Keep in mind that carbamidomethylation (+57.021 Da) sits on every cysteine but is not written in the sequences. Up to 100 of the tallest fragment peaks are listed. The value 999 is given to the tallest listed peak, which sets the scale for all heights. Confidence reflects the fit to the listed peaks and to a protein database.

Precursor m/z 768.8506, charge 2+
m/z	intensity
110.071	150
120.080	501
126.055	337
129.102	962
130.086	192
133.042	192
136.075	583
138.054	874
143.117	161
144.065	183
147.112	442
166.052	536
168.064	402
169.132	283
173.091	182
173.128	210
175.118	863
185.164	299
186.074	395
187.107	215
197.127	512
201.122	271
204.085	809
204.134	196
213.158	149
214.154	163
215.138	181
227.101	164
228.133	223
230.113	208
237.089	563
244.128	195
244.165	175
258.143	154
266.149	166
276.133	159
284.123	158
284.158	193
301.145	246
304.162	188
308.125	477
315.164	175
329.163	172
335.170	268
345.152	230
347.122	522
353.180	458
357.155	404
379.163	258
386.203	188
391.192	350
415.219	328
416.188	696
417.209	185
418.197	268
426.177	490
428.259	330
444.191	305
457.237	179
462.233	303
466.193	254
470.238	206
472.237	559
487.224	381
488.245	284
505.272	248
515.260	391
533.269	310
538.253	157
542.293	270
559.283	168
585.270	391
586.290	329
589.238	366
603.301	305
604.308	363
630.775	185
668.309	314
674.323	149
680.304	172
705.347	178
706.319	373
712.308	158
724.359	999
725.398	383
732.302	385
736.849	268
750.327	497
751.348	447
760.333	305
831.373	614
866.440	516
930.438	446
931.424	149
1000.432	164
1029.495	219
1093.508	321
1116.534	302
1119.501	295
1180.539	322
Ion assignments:
175.118 → y1
304.162 → y2
391.192 → y3
585.270 → y5
732.302 → y6
831.373 → y7
416.188 → y7^2
930.438 → y8
1093.508 → y9
1180.539 → y10
197.127 → b2
357.155 → b3
444.191 → b4
706.319 → b6
668.309 → y6-CH4SO
866.440 → y8-CH4SO
538.253 → y9-H2O^2
1116.534 → y10-CH4SO
426.177 → b4-H2O
589.238 → b5-H2O
169.132 → a2
329.163 → a3
736.849 → parent-CH4SO^2
760.333 → parent-NH3^2
110.071 → imm. H
133.042 → imm. C(cam)
136.075 → imm. Y
Call: (+26.02)-LGCSYVVM(+15.99)GHSER
Reliability: 0.85
Other contenders: none in contention
Explained intensity: 31%
Backbone bonds with an ion: 10 of 12
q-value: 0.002

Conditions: The proteins had been digested by trypsin. Data were collected with HCD fragmentation on Q Exactive Plus.